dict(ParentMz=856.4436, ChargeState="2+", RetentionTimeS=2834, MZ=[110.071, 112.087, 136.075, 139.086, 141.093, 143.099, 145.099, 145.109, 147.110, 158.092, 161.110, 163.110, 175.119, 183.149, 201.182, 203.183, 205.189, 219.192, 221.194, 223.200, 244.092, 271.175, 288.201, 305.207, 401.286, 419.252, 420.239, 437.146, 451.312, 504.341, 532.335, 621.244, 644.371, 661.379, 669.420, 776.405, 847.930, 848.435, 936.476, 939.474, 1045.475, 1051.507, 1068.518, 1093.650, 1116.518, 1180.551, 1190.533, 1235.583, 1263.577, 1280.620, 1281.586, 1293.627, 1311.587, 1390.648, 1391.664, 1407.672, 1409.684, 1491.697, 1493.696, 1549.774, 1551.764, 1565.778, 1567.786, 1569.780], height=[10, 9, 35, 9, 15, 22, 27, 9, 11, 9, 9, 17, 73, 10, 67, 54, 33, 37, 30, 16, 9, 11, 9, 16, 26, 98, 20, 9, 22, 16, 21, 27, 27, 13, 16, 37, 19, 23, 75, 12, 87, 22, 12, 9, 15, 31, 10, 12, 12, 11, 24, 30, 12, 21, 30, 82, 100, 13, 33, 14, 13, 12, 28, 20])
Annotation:
175.119,y1
288.201,y2
401.286,y3
644.371,y5
936.476,y7
1051.507,y8
1180.551,y9
1293.627,y10
419.252,b1
532.335,b2
661.379,b3
776.405,b4
939.474,b5
1068.518,b6
1311.587,b8
158.092,y1-NH3
271.175,y2-NH3
1407.672,b9-NH3
504.341,a2
847.930,precursor-NH3 2+
244.092,int. EN
112.087,imm(R-NH3)
136.075,imm(Y)
848.435,precursor-NH3 2+ 13C
Ranked matches:
1. [+304.2054]-NIEDYENELLR | firm
Mods: an iTRAQ 8-plex tag on the N-terminus
Elemental formula: C67[13C]7H118N19[15N]O26
Matched intensity: 43%
Bonds covered: 9 of 10
Source protein: cAMP-dependent protein kinase type II regulatory subunit (C7M84_015399, A0A3R7Q288)
Position in protein: 314-324
Neutral mass: 1710.873 Da

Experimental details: Sample source (organism): Penaeus vannamei. Proteins were digested with trypsin. Spectrometer: Q Exactive HF.